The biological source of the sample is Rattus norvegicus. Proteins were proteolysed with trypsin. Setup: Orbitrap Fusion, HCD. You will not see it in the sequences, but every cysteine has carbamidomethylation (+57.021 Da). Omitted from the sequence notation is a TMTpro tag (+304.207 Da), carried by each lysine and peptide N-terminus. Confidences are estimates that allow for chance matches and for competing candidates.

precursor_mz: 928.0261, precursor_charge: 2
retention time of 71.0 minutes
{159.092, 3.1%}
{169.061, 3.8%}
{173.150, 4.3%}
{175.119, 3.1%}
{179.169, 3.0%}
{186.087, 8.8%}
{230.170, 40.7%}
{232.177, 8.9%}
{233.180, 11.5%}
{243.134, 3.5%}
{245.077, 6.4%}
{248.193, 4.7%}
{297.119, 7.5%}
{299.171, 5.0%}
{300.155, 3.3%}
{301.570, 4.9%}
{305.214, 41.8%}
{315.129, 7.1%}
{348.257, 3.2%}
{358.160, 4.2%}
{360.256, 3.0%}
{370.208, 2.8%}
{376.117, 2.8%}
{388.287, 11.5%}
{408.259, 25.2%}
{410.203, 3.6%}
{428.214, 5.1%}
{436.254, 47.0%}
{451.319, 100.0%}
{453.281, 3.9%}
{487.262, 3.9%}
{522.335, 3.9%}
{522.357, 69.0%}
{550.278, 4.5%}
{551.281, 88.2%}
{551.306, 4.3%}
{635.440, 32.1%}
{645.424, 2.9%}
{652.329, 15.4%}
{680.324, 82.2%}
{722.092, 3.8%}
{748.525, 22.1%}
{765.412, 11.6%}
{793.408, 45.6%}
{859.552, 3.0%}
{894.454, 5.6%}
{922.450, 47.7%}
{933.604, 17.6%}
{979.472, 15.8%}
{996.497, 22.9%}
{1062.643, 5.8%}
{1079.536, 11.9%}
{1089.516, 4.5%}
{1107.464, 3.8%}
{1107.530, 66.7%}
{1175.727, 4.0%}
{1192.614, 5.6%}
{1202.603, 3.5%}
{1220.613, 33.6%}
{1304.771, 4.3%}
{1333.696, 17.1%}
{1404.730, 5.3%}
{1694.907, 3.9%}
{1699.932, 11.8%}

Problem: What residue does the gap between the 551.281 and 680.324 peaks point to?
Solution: They sit 129.043 apart, and that matches glutamate (E) (residue mass 129.043).

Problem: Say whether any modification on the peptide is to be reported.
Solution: Modifications to report: none.

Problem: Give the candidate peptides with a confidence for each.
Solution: MDELEGQLLAK
Posterior probability: 99%
Not ruled out: none

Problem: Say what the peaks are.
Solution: 451.319 [y1], 522.357 [y2], 635.440 [y3], 748.525 [y4], 933.604 [y6], 1062.643 [y7], 1175.727 [y8], 1304.771 [y9], 436.254 [b1], 551.281 [b2], 680.324 [b3], 793.408 [b4], 922.450 [b5], 979.472 [b6], 1107.530 [b7], 1220.613 [b8], 1333.696 [b9], 1404.730 [b10], 859.552 [y5-NH3], 1089.516 [b7-H2O], 1202.603 [b8-H2O], 408.259 [a1], 652.329 [a3], 765.412 [a4], 894.454 [a5], 1079.536 [a7], 1192.614 [a8], 186.087 [internal-GQ], 243.134 [internal-EL], 245.077 [internal-DE], 297.119 [internal-EGQ-H2O], 299.171 [internal-GQL], 300.155 [internal-LEG], 315.129 [internal-EGQ], 358.160 [internal-DEL], 428.214 [internal-LEGQ], 305.214 [intact tag]

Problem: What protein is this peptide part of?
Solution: Neuronal pentraxin receptor (Nptxr, O35764), residues 229 to 239.

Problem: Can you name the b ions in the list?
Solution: b1, b2, b3, b4, b5, b6, b7, b8, b9 and b10.

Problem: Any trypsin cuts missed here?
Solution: Missed cleavages: none.